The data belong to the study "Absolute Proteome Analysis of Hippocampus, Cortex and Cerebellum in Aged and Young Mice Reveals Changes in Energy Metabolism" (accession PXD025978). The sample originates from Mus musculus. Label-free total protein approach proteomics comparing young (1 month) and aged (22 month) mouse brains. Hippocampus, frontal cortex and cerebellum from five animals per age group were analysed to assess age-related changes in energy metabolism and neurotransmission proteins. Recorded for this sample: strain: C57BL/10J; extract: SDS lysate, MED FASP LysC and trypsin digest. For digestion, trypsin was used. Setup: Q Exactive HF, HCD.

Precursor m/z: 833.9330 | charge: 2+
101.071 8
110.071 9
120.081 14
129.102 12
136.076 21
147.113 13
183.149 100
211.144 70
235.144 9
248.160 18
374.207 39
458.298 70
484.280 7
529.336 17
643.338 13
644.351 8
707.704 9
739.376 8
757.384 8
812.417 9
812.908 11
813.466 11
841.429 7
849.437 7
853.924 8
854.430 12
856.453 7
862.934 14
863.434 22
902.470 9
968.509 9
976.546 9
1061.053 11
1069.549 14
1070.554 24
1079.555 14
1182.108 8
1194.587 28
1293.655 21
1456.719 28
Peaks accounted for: {"183.149": "a2", "211.144": "b2", "458.298": "y4", "374.207": "b3", "1456.719": "y13", "1194.587": "y11", "136.076": "immonium Y", "1293.655": "y12", "248.160": "y2", "529.336": "y5", "1079.555": "y10", "147.113": "y1", "129.102": "y1-H2O", "976.546": "y9"}
Possible peptides:
1. PIYVDCYGNLAPLTK, probability 0.99
Molecular formula: C77H119N17O22S
Share of listed intensity explained: 62%
Source protein: Ankyrin-3 (Ank3, G5E8K5)
Position in protein: 1365-1379
Taxon: Mus musculus
Measured neutral mass: 1665.851 Da
Order not fixed by the main ion series: P1-I2, Y7-L10, P12-L13